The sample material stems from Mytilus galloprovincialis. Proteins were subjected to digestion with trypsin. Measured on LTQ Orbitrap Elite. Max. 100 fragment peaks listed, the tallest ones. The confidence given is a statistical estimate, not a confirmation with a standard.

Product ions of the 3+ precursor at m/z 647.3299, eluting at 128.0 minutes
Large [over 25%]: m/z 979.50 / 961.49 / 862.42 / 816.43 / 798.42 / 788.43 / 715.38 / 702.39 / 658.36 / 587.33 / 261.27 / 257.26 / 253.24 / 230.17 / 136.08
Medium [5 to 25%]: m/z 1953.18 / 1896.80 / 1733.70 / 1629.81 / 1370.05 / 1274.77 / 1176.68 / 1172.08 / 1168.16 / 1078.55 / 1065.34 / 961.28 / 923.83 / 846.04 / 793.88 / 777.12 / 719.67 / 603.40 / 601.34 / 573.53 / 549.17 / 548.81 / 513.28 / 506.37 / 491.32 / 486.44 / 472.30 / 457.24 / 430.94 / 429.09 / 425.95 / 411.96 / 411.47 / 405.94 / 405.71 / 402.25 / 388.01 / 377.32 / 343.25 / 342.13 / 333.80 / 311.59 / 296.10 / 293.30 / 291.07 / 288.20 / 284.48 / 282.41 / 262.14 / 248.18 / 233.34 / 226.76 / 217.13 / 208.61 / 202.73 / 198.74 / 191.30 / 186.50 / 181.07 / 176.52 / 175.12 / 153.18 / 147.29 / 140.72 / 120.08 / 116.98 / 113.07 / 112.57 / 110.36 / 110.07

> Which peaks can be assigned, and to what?
862.42 is y7 | 136.08 is immonium Y | 798.42 is b6-H2O | 702.39 is y6 | 816.43 is b6 | 715.38 is b5 | 587.33 is b3 | 961.49 is y8 | 658.36 is b4 | 979.50 is b7 | 230.17 is cleaved tag | 788.43 is a6 | 175.12 is y1 | 343.25 is b1 | 1078.55 is b8 | 601.34 is y5 | 513.28 is y4-NH3 | 402.25 is y3 | 472.30 is b2 | 288.20 is y2

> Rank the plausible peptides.
1. (+229.16)-IEDAGTYVC(+57.02)TAQNLR (0.99)

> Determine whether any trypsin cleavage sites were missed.
No missed cleavages.

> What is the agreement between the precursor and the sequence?
Theoretical m/z 647.3297; mass error +0.3 ppm.

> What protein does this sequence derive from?
Heparan sulfate proteoglycan 2 (Perlecan) (MGAL_10B066868, A0A8B6E7A6), residues 859 to 873.

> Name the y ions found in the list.
y1, y2, y3, y5, y6, y7 and y8.